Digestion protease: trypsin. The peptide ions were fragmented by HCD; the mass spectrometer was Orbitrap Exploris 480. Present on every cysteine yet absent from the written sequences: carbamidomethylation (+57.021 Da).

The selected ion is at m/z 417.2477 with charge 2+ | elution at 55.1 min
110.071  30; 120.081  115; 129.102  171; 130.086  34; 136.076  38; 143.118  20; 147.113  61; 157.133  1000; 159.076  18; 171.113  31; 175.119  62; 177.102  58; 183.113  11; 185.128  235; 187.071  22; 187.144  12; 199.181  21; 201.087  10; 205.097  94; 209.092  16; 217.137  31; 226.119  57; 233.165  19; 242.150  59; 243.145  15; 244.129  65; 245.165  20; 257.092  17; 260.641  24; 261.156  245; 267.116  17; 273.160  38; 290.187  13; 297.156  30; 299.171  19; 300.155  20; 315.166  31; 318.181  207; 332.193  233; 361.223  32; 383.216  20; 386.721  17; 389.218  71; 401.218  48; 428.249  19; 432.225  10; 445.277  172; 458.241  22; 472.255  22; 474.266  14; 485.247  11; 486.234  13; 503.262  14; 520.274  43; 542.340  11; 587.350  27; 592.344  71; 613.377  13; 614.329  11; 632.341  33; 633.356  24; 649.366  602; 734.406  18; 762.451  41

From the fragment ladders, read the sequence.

Precursor record: m/z 417.2477 | charge 2+ | neutral mass 832.481 Da.

y-ion ladder, read starting at the C-terminus, from H2O plus a proton (19.018):
y1 147.113: +128.095 = K
y2 261.156: +114.043 = N
y3 332.193: +71.037 = A
y4 445.277: +113.084 = L/I
y5 592.344: +147.067 = F
y6 649.366: +57.022 = G
y7 762.451: +113.085 = L/I
Subtract the last y ion from the whole peptide (MH+): 71.04 = A

Starting from a proton (1.007), the b series reads from the N-terminus:
b2 185.128: +184.121 = perhaps A + L/I (order unknown)
b3 242.150: +57.022 = G
b4 389.218: +147.068 = F

So the match is ALGFLANK, and its mass works out to 832.481 Da. Telling L from I takes more than these masses.

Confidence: 0.99
Ions assigned: 147.11 [y1], 261.16 [y2], 332.19 [y3], 445.28 [y4], 592.34 [y5], 649.37 [y6], 762.45 [y7], 185.13 [b2], 242.15 [b3], 389.22 [b4], 129.10 [y1-H2O], 130.09 [y1-NH3], 243.15 [y2-H2O], 244.13 [y2-NH3], 315.17 [y3-NH3], 428.25 [y4-NH3], 632.34 [y6-NH3], 157.13 [a2], 361.22 [a4], 143.12 [int. LG-CO], 171.11 [int. LG], 177.10 [int. GF-CO], 205.10 [int. GF], 299.17 [int. LAN], 318.18 [int. LGF], 120.08 [immonium F]